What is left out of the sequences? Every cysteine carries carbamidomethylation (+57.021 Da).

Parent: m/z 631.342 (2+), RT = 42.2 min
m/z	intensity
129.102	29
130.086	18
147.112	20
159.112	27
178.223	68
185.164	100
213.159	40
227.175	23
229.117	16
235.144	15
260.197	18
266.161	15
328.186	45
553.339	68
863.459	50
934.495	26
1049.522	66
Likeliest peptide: VLDAGGADGFVIK - 0.90
Formula: C57H92N14O18
Matched intensity: 67%
Bond coverage: 5 of 12
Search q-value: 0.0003
Protein's organism: Mycolicibacterium smegmatis
Observed mass: 1260.669 Da
Order not shown by the fragments: V1-L2, G5-V11
Annotated peaks:
129.102	29	y1-H2O
130.086	18	y1-NH3
147.112	20	y1
159.112	27	unknown
178.223	68	unknown
185.164	100	a2
213.159	40	b2
227.175	23	unknown
229.117	16	int(LD)
235.144	15	unknown
260.197	18	y2
266.161	15	unknown
328.186	45	b3
553.339	68	unknown
863.459	50	y9
934.495	26	y10
1049.522	66	y11

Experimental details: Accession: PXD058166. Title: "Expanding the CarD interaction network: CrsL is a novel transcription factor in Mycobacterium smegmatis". The biological source of the sample is Mycolicibacterium smegmatis. Experimental condition: material: cells; genotype: wild type (untagged); time: stationary phase (24 h); medium: Middlebrook 7H9 with 0.2% glycerol and 0.05% Tween 80; extract: anti-FLAG immunoprecipitation eluate. enzyme=trypsin. The instrument in this experiment was Orbitrap Fusion Lumos; ions were fragmented by HCD.